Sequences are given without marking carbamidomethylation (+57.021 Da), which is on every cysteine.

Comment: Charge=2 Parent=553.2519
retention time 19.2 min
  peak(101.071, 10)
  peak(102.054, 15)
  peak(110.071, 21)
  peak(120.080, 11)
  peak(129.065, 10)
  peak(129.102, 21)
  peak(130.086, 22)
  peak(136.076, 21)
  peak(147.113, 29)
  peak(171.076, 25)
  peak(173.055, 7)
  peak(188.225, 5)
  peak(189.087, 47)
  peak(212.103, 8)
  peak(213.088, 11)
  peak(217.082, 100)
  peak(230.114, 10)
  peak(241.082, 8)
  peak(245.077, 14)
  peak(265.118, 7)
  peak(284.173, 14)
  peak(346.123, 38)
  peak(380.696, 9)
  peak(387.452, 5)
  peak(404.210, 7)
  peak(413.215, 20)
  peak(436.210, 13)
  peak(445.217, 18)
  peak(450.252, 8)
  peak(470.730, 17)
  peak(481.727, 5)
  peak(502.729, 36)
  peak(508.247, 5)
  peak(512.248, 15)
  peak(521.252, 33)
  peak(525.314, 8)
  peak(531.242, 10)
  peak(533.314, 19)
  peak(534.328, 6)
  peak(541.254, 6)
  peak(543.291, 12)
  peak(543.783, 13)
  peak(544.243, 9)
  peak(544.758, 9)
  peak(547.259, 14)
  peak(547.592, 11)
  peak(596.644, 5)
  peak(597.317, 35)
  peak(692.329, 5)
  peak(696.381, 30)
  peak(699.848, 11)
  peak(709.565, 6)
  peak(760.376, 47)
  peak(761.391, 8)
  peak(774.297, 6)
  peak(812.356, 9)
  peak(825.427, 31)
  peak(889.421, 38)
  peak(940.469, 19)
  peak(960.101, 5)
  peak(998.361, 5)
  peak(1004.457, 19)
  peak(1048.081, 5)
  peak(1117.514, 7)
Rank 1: TDEYFRM[Oxidation]K
Assignment confidence: confident
Calculated monoisotopic mass: 1104.4910 Da
Precursor mass error: -1.6 ppm
Intensity explained: 65%
Observed mass: 1104.489 Da
Fragment assignments: 102.054 -> immonium E, 120.080 -> immonium F, 129.102 -> y(1)-H2O, 130.086 -> y(1)-NH3, 136.076 -> immonium Y, 147.113 -> y(1), 189.087 -> a(2), 217.082 -> b(2), 245.077 -> internal DE, 346.123 -> b(3), 380.696 -> y(5)²⁺, 413.215 -> y(6)-CH4SO²⁺, 436.210 -> y(6)-H2O²⁺, 445.217 -> y(6)²⁺, 450.252 -> y(3), 470.730 -> y(7)-CH4SO²⁺, 502.729 -> y(7)²⁺, 521.252 -> parent-CH4SO²⁺, 544.243 -> parent-H2O²⁺, 597.317 -> y(4), 696.381 -> y(5)-CH4SO, 760.376 -> y(5), 812.356 -> b(6), 825.427 -> y(6)-CH4SO, 889.421 -> y(6), 1004.457 -> y(7)

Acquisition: Sample organism: Homo sapiens. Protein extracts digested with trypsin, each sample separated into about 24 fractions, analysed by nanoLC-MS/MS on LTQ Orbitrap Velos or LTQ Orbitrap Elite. Digestion enzyme: trypsin. Frag. method: HCD.